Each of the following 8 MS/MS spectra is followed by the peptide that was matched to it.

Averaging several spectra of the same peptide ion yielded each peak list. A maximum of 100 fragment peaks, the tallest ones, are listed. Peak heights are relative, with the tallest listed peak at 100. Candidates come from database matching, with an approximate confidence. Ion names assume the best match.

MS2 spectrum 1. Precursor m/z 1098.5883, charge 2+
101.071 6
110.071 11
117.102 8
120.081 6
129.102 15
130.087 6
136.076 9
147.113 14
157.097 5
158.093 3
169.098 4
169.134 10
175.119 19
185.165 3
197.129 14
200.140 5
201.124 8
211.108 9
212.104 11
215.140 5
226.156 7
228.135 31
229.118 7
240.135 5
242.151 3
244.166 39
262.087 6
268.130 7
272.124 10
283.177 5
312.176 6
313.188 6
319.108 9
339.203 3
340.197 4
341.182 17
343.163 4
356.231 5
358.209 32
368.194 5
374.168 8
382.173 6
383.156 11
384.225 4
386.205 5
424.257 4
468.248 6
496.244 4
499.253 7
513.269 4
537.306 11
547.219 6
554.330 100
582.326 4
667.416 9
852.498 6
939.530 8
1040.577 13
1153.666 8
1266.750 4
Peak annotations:
  147.11 y1 +K
  244.17 y2 +P
  358.21 y3 +N
  554.33 y5 +PV
  667.42 y6 +I
  852.50 y8 +GQ
  939.53 y9 +S
  1040.58 y10 +T
  1153.67 y11 +I
  1266.75 y12 +I
  228.14 b2 +VQ
  384.23 b4 +GV
  499.25 b5 +D
  129.10 y1-18
  130.09 y1-17
  226.16 y2-18
  340.20 y3-18
  341.18 y3-17
  537.31 y5-17
  211.11 b2-17
  268.13 b3-17
  200.14 a2
  356.23 a4
  157.10 int GV
  169.13 int PV-28
  197.13 int PV
  201.12 int DL-28
  212.10 int NP
  215.14 int IT
  229.12 int DL
  242.15 int QI
  262.09 int NM(ox)
  272.12 int GVD
  319.11 int GNM(ox)
  339.20 int QIP
  374.17 int TSGQ
  386.21 int SGQI
  424.26 int IPVN
  101.07 Imm-Q
Peptide: VQGVDLGNM(ox)IITSGQIPVNPK
Reliability: firm, 99%
Not ruled out: none close
Organism: Escherichia coli

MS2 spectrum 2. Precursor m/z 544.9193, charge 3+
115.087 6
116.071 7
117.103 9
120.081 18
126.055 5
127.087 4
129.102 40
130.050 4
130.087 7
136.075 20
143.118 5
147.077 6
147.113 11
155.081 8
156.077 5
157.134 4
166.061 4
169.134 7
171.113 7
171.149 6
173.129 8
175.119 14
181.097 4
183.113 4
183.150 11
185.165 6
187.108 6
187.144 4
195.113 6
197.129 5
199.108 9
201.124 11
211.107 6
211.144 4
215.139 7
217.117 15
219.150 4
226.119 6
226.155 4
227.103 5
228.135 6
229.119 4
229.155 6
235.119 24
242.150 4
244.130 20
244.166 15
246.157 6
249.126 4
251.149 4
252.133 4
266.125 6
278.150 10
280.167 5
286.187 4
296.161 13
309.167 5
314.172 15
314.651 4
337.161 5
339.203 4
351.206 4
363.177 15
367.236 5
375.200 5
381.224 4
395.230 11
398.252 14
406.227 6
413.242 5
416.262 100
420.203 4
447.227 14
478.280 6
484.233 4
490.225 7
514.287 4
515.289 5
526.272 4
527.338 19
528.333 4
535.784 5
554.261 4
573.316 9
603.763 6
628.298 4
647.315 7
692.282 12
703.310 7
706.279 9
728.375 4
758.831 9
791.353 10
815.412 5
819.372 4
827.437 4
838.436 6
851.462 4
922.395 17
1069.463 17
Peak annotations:
  175.12 y1 +R
  246.16 y2 +A
  375.20 y3 +E
  490.23 y4 +D
  692.28 y6 +SD
  791.35 y7 +V
  922.40 y8 +M
  1069.46 y9 +F
  603.76 y10^2 +H
  703.31 y13^2 +GAA
  228.14 b2 +VQ
  758.83 y14-17^2
  211.11 b2-17
  120.08 Imm-F
Peptide: VQGAAHFMVSDDEAR
Reliability: firm, 99%
Not ruled out: none close
Organism: Escherichia coli

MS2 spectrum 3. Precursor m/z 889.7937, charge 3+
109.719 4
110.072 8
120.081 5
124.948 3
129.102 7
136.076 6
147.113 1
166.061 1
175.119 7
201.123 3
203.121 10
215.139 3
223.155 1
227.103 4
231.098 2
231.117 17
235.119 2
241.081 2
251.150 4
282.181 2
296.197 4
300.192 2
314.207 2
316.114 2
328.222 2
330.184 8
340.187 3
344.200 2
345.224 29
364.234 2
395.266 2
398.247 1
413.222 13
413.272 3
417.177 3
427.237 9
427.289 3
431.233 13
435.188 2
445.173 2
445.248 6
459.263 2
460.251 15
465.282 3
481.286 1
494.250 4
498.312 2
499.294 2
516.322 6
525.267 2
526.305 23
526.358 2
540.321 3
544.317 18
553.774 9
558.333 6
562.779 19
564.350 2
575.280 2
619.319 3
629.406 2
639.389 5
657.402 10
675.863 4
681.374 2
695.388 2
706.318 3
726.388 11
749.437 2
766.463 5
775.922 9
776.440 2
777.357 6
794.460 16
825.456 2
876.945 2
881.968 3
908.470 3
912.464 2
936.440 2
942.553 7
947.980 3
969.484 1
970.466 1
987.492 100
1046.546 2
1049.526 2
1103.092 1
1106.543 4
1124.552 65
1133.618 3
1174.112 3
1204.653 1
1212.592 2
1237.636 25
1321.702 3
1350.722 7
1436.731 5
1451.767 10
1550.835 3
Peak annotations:
  175.12 y1 +R
  345.22 y3 +GL
  460.25 y4 +D
  575.28 y5 +D
  706.32 y6 +M
  777.36 y7 +A
  987.49 y9 +PI
  494.25 y9^2
  1124.55 y10 +H
  562.78 y10^2
  1237.64 y11 +I
  619.32 y11^2
  1350.72 y12 +L
  675.86 y12^2
  1451.77 y13 +T
  726.39 y13^2
  1550.84 y14 +V
  775.92 y14^2
  825.46 y15^2 +V
  969.48 y9-18
  970.47 y9-17
  1106.54 y10-18
  553.77 y10-18^2
  201.12 int VT
  215.14 int TL
  223.16 int IH-28
  235.12 int HP
  251.15 int IH
  282.18 int PIA
  296.20 int VTL-18
  300.19 int VVT
  314.21 int VTL
  328.22 int TLI
  364.23 int LIH
  413.22 int PIAM
  413.27 int VVTL
  427.29 int VTLI
  465.28 int TLIH
  110.07 Imm-H
Peptide: VM(ox)PGDNIKM(ox)VVTLIHPIAMDDGLR
Reliability: firm, 98%
Not ruled out: none close

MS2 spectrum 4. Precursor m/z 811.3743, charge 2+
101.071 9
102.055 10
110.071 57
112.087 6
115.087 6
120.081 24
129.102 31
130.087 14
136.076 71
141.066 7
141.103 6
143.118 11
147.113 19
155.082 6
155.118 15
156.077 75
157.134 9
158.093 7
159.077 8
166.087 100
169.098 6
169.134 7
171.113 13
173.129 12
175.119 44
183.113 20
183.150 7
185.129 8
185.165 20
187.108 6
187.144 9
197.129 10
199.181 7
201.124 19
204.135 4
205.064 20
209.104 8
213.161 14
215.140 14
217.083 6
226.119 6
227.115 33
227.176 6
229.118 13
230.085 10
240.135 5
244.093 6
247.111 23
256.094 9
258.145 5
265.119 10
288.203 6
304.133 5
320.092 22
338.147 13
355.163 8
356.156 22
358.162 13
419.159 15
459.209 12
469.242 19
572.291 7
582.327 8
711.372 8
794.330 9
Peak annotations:
  156.08 y1 +H
  227.12 y2 +A
  356.16 y3 +E
  469.24 y4 +I
  582.33 y5 +I
  711.37 y6 +E
  247.11 b2 +VM(ox)
  304.13 b3 +G
  419.16 b4 +D
  209.10 y2-18
  338.15 y3-18
  183.11 b2-64
  240.14 b3-64
  355.16 b4-64
  320.09 int M(ox)GD
  358.16 int DIE
  459.21 int TDIE
  102.06 Imm-E
  110.07 Imm-H
  136.08 Imm-Y
Peptide: VM(ox)GDYTDIEIIEAH
Reliability: firm, 99%
Not ruled out: none close
Organism: Escherichia coli

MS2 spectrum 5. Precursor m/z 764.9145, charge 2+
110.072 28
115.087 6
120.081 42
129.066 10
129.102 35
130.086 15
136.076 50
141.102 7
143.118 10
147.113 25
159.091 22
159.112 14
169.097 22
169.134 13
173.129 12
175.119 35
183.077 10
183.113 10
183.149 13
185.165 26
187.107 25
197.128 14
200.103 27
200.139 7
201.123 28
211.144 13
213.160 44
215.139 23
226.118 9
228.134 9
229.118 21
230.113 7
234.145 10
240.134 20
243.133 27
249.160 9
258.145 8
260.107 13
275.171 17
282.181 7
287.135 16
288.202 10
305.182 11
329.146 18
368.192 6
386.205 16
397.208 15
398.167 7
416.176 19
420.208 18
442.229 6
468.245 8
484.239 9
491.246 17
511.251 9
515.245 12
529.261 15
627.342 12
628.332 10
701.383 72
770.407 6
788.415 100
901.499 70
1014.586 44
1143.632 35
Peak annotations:
  147.11 y1 +K
  234.15 y2 +S
  305.18 y3 +A
  420.21 y4 +D
  491.25 y5 +A
  701.38 y7 +PL
  788.42 y8 +S
  901.50 y9 +L
  1014.59 y10 +L
  1143.63 y11 +E
  187.11 b2 +VS
  258.15 b3 +A
  386.21 b4 +Q
  515.25 b5 +E
  628.33 b6 +L
  129.10 y1-18
  130.09 y1-17
  770.41 y8-18
  627.34 y12-18^2
  169.10 b2-18
  240.13 b3-18
  368.19 b4-18
  159.11 a2
  173.13 int LS-28
  183.11 int LS-18
  183.15 int PL-28
  200.10 int AQ
  201.12 int LS
  211.14 int PL
  215.14 int EL-28
  243.13 int EL
  282.18 int PLA
  287.14 int SAQ
  329.15 int AQE
  397.21 int PLAD
  416.18 int SAQE
  442.23 int AQEL
  468.25 int PLADA
Peptide: VSAQELLSPLADASK
Reliability: firm, 99%
Not ruled out: none close
Organism: Escherichia coli

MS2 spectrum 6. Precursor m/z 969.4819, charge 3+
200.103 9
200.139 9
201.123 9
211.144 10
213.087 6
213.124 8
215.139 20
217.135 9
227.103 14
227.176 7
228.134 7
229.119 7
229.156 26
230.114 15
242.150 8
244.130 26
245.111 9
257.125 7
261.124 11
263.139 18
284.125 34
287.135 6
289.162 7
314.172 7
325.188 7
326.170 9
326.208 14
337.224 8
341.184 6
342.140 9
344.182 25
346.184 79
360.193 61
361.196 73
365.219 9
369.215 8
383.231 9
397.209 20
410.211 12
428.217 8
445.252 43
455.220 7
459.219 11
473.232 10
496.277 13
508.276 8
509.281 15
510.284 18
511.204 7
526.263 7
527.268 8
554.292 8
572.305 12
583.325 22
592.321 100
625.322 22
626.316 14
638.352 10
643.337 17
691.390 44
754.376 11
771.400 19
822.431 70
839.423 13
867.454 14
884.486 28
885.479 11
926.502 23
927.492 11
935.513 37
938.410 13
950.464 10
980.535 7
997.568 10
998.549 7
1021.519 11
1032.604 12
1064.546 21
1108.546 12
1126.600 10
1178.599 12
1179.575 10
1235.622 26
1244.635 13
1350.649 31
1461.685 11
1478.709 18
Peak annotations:
  289.16 y2 +NR
  346.18 y3 +G
  445.25 y4 +V
  592.32 y5 +F
  691.39 y6 +V
  626.32 y11^2
  459.22 b5
  572.31 b6 +L
  643.34 b7 +A
  771.40 b8 +Q
  884.49 b9 +I
  997.57 b10 +L
  1126.60 b11 +E
  284.13 b3-17
  554.29 b6-18
  754.38 b8-17
  867.45 b9-17
  980.54 b10-17
  287.14 int SAQ
  360.19 int IM(ox)V
  885.48 b9+i
Peptide: VSNSALAQILESAQQDGNEIM(ox)VFVGNR
Reliability: firm, 99%
Not ruled out: none close

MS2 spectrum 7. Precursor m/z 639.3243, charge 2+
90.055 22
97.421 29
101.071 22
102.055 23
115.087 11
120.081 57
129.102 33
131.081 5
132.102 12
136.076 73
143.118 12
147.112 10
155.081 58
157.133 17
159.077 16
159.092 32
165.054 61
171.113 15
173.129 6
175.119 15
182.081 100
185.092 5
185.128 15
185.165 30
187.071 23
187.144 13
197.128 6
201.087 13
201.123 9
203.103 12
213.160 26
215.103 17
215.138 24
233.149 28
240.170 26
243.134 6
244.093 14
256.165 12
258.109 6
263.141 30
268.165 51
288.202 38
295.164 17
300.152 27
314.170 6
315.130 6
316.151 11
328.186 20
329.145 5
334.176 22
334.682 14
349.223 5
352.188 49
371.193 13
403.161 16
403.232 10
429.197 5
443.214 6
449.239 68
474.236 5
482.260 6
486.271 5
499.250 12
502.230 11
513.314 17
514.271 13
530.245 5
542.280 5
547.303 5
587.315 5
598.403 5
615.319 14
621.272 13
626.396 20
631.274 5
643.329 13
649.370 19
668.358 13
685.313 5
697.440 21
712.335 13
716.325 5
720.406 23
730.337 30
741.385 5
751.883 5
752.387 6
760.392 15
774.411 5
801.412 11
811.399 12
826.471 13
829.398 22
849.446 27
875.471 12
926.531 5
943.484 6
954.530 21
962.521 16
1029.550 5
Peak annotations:
  182.08 y1 +Y
  295.16 y2 +I
  352.19 y3 +G
  449.24 y4 +P
  215.10 b2 +VD
  328.19 b3 +I
  514.27 b4 +W
  615.32 b5 +T
  730.34 b6 +D
  829.40 b7 +V
  334.18 y3-18
  712.34 b6-18
  811.40 b7-18
  486.27 a4
  587.32 a5
  801.41 a7
  268.17 int PGI
  316.15 int TDV
  403.16 int WTD
  502.23 int WTDV
  136.08 Imm-Y
  159.09 Imm-W
Peptide: VDIWTDVPGIY
Reliability: firm, 99%
Not ruled out: none close
Organism: Escherichia coli

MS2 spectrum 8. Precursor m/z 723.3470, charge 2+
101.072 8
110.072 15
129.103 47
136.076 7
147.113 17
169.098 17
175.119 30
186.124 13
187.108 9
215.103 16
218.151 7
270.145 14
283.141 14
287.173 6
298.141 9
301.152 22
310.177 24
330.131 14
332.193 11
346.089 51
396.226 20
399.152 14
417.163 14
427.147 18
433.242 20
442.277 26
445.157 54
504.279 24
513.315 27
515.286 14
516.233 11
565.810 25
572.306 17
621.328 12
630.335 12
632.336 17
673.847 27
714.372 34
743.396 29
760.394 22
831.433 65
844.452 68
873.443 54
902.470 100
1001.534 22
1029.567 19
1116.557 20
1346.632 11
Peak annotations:
  147.11 y1 +K
  218.15 y2 +A
  332.19 y3 +N
  433.24 y4 +T
  504.28 y5 +A
  632.34 y6 +Q
  760.39 y7 +Q
  831.43 y8 +A
  902.47 y9 +A
  1001.53 y10 +V
  1116.56 y11 +D
  1346.63 y13 +N(deam)D
  215.10 b2 +VN(deam)
  330.13 b3 +D
  445.16 b4 +D
  129.10 y1-18
  427.15 b4-18
  187.11 a2
  417.16 a4
  283.14 int QAT-18
  301.15 int QAT
  346.09 int N(deam)DD
  101.07 Imm-Q
Peptide: VN(deam)DDVAAQQATNAK
Reliability: firm, 99%
Not ruled out: none close
Organism: Escherichia coli

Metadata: The sample analysed here came from Escherichia coli. Ions fragmented via HCD.